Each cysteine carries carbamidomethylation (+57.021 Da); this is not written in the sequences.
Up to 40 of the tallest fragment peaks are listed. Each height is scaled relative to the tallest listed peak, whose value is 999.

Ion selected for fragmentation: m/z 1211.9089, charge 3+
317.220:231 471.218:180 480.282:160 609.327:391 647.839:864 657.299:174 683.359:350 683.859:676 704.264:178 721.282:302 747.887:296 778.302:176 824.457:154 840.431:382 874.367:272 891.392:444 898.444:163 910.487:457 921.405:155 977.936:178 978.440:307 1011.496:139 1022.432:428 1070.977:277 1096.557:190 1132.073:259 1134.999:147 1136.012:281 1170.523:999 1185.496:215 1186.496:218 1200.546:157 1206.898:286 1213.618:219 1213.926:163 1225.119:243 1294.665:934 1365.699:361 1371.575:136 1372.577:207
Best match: TSEGNTMGLMYWQINDIWQAPTWSTIEYGLK (99%)
Molecular formula: C165H241N39O50S2 | Precursor mass error: +2.6 ppm | Intensity explained: 63% | Bonds covered: 15 of 30 | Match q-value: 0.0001 | Neutral mass: 3632.705 Da
Peak assignments: 1294.665 is y_11 | 647.839 is y_11 2+ | 910.487 is y_8 | 891.392 is b_9 | 1022.432 is b_10 | 609.327 is y_5 | 840.431 is y_14 2+ | 1365.699 is y_12 | 683.359 is y_12 2+ | 721.282 is b_7 | 874.367 is b_9-NH3 | 1132.073 is y_19 2+ | 1225.119 is y_20 2+ | 317.220 is y_3 | 1186.496 is b_11 13C | 1185.496 is b_11 | 1372.577 is b_12 13C | 1096.557 is y_9 | 471.218 is int(QIND) | 704.264 is b_7-NH3 | 778.302 is b_8 | 480.282 is y_4 | 1011.496 is y_17 2+ | 1371.575 is b_12

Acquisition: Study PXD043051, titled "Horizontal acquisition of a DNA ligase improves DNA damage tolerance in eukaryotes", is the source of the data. Organism of origin: Adineta vaga. Experimental condition: material: whole animal soluble protein extract. The digesting enzyme was trypsin. Which instrument? timsTOF Pro.